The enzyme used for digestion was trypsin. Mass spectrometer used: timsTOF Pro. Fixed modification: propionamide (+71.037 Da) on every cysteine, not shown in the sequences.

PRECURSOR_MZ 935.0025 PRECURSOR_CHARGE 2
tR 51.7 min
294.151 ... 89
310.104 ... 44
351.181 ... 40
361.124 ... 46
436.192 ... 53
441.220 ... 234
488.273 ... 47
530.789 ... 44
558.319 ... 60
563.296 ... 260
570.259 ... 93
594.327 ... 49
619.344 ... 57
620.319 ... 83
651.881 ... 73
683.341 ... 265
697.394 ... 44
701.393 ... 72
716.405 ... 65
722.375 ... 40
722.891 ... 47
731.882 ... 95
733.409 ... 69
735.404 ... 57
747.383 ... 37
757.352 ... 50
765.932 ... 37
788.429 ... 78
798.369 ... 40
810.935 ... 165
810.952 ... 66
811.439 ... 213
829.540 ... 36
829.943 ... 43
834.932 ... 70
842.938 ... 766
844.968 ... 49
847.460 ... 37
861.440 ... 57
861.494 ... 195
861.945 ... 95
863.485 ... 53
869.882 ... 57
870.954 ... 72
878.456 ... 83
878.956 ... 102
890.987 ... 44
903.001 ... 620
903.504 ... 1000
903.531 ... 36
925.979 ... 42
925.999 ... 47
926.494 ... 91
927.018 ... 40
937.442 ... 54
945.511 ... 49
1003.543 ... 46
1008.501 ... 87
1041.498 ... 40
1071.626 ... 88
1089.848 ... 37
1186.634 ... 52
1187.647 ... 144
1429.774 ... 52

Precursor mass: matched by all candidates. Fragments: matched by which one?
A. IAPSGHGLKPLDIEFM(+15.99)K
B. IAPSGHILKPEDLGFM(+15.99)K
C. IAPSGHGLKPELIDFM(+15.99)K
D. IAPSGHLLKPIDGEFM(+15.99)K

Selected: A, IAPSGHGLKPLDIEFM(+15.99)K. Matched fragment ions of the b and y series: 17 for A, 8 for B, 12 for C and 9 for D.

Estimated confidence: very high
Peaks accounted for: 903.504 is p-CH4SO^2+ isotope | 842.938 is y15^2+ | 903.001 is p-CH4SO^2+ | 683.341 is y5 | 563.296 is b6 | 441.220 is y3 | 811.439 is y15-CH4SO^2+ isotope | 861.494 is b9 | 810.935 is y15-CH4SO^2+ | 878.956 is y16^2+ isotope | 861.945 is b16^2+ | 570.259 is y4 | 926.494 is p-NH3^2+ | 294.151 is y2 | 1071.626 is b11 | 1008.501 is y8 | 620.319 is b7 | 878.456 is y16^2+ | 788.429 is b15^2+ | 733.409 is b8 | 619.344 is y5-CH4SO | 436.192 is internal-PSGHG | 1186.634 is b12 | 925.999 is p-H2O^2+ | 722.375 is y12^2+ | 798.369 is y6 | 847.460 is y7-CH4SO